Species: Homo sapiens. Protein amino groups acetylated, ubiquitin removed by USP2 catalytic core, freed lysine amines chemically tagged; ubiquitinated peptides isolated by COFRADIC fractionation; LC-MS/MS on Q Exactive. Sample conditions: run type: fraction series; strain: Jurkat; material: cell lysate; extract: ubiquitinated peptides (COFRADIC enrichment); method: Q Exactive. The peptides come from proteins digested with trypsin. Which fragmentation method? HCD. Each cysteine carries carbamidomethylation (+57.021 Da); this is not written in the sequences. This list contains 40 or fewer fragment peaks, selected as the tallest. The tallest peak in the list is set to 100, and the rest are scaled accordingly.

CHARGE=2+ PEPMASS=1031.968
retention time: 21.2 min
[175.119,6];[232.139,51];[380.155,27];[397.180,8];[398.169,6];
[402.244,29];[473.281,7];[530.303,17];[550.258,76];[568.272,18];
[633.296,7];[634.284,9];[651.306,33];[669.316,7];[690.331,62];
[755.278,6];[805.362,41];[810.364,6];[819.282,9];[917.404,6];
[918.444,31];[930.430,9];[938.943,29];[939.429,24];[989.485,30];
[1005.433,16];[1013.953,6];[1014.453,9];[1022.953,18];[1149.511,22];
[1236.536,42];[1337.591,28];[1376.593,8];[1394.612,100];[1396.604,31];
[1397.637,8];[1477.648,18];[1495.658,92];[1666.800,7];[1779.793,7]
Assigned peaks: y(1) 175.119; y(2) 232.139; y(4) 402.244; y(5) 473.281; y(6) 530.303; y(7) 690.331; y(8) 805.362; y(9) 918.444; y(10) 989.485; y(11) 1149.511; y(12) 1236.536; y(13) 1337.591; y(14) 1394.612; y(15) 1495.658; y(17) 1779.793; y(18)^2 938.943; b(4) 398.169; b(5) 568.272; b(6) 669.316; y(14)-18 1376.593; y(15)-18 1477.648; y(18)-17^2 930.430; b(4)-18 380.155; b(5)-18 550.258; b(6)-18 651.306; b(8)-17 810.364; p-18^2 1022.953
Match: EGPNK(ac)TGTSCALDCGAGIGR
Confidence: 90%
Also possible: (ac)-EGPNKTGTSCALDCGAGIGR, probability 5%
These differ only in where the modification sits.
PTMs: acetylation on K5; Theoretical neutral mass: 2061.9208 Da; Matched intensity: 85%; Cleavages seen: 17 of 19; Source protein: N-terminal Xaa-Pro-Lys N-methyltransferase 1 (NTMT1, Q9BV86); Position in protein: 55-74; Observed mass: 2061.921 Da